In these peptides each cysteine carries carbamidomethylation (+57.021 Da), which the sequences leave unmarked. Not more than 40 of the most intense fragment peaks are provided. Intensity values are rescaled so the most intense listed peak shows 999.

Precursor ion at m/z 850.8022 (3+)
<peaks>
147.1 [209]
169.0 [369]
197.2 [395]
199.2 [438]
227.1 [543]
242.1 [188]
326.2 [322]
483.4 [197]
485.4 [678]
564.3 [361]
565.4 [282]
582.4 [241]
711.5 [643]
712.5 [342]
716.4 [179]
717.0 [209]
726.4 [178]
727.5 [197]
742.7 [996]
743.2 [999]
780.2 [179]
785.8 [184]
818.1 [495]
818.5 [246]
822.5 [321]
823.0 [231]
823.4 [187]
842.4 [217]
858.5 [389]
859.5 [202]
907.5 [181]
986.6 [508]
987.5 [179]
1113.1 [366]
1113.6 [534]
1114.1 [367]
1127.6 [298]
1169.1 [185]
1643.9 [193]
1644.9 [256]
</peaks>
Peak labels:
147.1	y1
197.2	b2
326.2	b3
485.4	y5
711.5	y7
712.5	y7 13C
716.4	y13^2
726.4	b14^2
742.7	y21^3
785.8	y22^3
818.1	y23^3
822.5	y15^2
858.5	y8
859.5	y8 13C
907.5	b9
986.6	y9
987.5	y9 13C
1113.1	y21^2
1169.1	y22-NH3^2 or y22-H2O^2
1643.9	y15
Candidate: VPEPGSIKVPDQGFIKFPEPGAIK
How sure: 90%
Mods: none
Theoretical neutral mass: 2549.3894 Da
Precursor mass error: -1.8 ppm
Backbone bonds with an ion: 11 of 23
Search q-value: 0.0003
From protein: Small proline-rich protein 3 (SPRR3, Q9UBC9)
Species: Homo sapiens

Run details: Organism(s): Homo sapiens. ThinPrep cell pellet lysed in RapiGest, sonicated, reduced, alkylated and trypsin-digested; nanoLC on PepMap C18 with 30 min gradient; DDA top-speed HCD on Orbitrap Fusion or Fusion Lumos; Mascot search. Proteins were cut into peptides with trypsin. Fragment masses are of low resolution, good to about 0.5 m/z.